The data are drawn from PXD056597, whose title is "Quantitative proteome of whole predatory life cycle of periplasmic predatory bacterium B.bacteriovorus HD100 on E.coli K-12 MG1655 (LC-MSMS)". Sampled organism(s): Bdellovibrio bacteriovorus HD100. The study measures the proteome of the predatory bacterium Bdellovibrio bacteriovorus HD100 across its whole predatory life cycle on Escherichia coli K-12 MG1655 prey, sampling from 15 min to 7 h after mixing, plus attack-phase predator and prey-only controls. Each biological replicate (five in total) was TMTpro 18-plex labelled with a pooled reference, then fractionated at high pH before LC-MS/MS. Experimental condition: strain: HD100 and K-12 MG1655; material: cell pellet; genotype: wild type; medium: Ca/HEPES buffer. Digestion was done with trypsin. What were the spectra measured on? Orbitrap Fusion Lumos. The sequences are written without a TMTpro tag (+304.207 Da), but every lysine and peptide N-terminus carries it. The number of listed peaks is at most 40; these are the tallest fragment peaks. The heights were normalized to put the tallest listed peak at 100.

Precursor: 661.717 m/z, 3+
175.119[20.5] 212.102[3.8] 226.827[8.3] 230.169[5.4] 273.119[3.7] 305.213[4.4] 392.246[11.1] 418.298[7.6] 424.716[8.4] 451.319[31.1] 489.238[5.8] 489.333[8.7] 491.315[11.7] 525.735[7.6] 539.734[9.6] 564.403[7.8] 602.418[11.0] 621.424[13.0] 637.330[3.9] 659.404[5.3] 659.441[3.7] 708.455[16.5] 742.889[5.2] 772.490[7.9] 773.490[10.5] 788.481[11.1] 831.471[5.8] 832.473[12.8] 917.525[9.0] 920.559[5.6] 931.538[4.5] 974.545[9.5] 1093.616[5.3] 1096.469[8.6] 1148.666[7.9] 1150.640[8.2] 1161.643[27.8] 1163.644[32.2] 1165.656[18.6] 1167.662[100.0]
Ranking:
* IALGEEGPGFSGIK (likely)
* LAIGEEGPGFSGLK (unlikely)
I/L variants: identical fragment masses.
Marked peaks (top candidate): {"int GPG": 212.102, "intact tag": 305.213, "b1": 418.298, "y1": 451.319, "b2": 489.333, "y2": 564.403, "b3": 602.418, "y3": 621.424, "b4": 659.441, "y4": 708.455, "b5": 788.481, "b6": 917.525, "b7": 974.545}